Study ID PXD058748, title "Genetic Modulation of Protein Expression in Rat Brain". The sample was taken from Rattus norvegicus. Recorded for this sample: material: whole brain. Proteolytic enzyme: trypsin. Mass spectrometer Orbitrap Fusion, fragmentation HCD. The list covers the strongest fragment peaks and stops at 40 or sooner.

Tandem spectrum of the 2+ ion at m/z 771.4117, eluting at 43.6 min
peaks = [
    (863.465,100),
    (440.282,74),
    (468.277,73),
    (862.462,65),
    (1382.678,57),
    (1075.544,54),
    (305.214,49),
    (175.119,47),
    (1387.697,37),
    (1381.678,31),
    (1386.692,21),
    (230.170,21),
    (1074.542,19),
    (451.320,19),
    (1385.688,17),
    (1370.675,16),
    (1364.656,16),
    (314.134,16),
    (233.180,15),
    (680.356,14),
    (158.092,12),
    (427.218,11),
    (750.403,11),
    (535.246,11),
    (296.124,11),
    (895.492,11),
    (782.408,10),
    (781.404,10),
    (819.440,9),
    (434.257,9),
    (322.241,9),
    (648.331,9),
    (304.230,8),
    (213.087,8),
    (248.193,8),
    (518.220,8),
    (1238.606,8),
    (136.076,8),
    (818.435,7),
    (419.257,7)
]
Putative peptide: [TMTpro]-YPDTLLGSSER 99%
Chemical formula: C61[13C]7H109N15[15N]2O23
Monoisotopic mass: 1540.8058 Da
Precursor error: +2.0 ppm
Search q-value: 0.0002
From protein: A-type voltage-gated potassium channel KCND2 (Kcnd2, Q63881)
Location: 62-72
Species: Rattus norvegicus
Fragment annotation:
175.119 y1
535.246 y5
648.331 y6
862.462 y8
1074.542 y10
468.277 b1
680.356 b3
781.404 b4
158.092 y1-NH3
518.220 y5-NH3
440.282 a1
296.124 int PDT-H2O
314.134 int PDT
427.218 int PDTL
136.076 imm(Y)
305.214 cleaved tag